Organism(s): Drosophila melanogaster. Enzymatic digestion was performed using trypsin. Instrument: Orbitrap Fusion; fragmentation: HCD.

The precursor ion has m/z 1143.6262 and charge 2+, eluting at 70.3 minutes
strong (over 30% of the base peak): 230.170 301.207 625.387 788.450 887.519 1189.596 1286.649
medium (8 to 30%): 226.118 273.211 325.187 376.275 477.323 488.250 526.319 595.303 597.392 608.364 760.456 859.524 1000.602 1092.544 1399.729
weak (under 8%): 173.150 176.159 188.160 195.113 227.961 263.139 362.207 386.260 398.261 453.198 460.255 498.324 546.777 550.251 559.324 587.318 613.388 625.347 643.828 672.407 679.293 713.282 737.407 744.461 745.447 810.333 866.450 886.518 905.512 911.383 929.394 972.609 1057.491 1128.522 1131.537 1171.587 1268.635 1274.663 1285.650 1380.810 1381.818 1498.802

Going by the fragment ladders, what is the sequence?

The neutral mass is 2285.238 Da for the 2+ precursor at m/z 1143.6262.

In the y series, reading runs from the C-terminus and begins at water plus a proton (19.018):
y1 376.275: +357.257 = K(+229.16)
y2 477.323: +101.048 = T
y3 608.364: +131.041 = M
y4 737.407: +129.043 = E
y5 866.450: +129.043 = E
y7 1092.544: +226.094 = possibly E + P (order not shown)
y8 1189.596: +97.052 = P
y9 1286.649: +97.053 = P
y10 1399.729: +113.080 = L/I
y11 1498.802: +99.073 = V
Final y -> MH+: 787.44 = a stretch that the mass alone does not identify

b ladder, starting at 1.007 for a proton, read from the N-terminus:
b1 301.207: +300.200 = A with the terminal +229.16
b2 398.261: +97.054 = P
b3 526.319: +128.058 = Q
b4 625.387: +99.068 = V
b5 788.450: +163.063 = Y
b6 887.519: +99.069 = V
b7 1000.602: +113.083 = L/I

That gives [TMT6plex]-APQVYVLPP[226.094]EEMTK[TMT6plex]; these steps do not settle the rest. Mass does not tell L from I, so L stands for either.

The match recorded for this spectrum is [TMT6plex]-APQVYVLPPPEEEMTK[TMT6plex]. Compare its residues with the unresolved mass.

PE weighs 226.095, for the gap of 226.094.
Calculated mass 2285.238 Da; observed 2285.238 Da.

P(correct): 0.99
Peak identities: 1286.649 y9, 887.519 b6, 788.450 b5, 1189.596 y8, 230.170 tag ion, 301.207 b1, 625.387 b4, 1000.602 b7, 1092.544 y7, 526.319 b3, 325.187 int(PQV), 226.118 int(PQ), 597.392 a4, 376.275 y1, 488.250 int(PQVY), 273.211 a1, 760.456 a5, 1399.729 y10, 859.524 a6, 608.364 y3, 595.303 y8 2+, 477.323 y2, 737.407 y4, 643.828 y9 2+, 1268.635 y9-H2O, 587.318 int(PQVYV), 498.324 a3, 866.450 y5, 1171.587 y8-H2O, 263.139 int(VY), 972.609 a7, 550.251 int(PPPEE), 679.293 int(PPPEEE), 195.113 int(PP), 1498.802 y11, 713.282 int(PPEEEM), 362.207 int(VYV), 398.261 b2, 453.198 int(PPEE)